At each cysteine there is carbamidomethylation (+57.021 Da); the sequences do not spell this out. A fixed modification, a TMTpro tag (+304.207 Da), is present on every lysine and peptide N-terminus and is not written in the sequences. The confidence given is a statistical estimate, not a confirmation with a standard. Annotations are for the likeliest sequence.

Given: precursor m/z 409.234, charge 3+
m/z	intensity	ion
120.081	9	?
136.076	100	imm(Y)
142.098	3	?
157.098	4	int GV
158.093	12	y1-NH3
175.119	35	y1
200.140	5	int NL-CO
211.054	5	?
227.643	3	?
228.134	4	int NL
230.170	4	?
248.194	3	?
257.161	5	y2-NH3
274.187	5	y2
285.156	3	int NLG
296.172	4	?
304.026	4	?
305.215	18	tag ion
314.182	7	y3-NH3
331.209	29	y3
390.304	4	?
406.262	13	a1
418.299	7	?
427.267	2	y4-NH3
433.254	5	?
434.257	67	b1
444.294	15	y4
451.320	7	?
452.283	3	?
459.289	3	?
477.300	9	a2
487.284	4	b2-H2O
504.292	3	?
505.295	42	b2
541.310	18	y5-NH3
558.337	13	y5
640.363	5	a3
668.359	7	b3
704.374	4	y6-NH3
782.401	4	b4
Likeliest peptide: EAYNLGVR
Reliability: confident, 99%
Molecular formula: C48[13C]7H89N13[15N]2O16 | Theoretical neutral mass: 1224.6787 Da | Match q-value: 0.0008 | Precursor neutral mass: 1224.680 Da | Residues whose order the peaks leave open: none

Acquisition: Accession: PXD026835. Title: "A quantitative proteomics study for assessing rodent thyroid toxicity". The material is from Rattus norvegicus. Sample details: strain: Wistar (RjHan:WI), male; material: liver; fraction: 1. The proteins underwent trypsin digestion. Peptides were fragmented with HCD and the spectra were recorded on Q Exactive HF.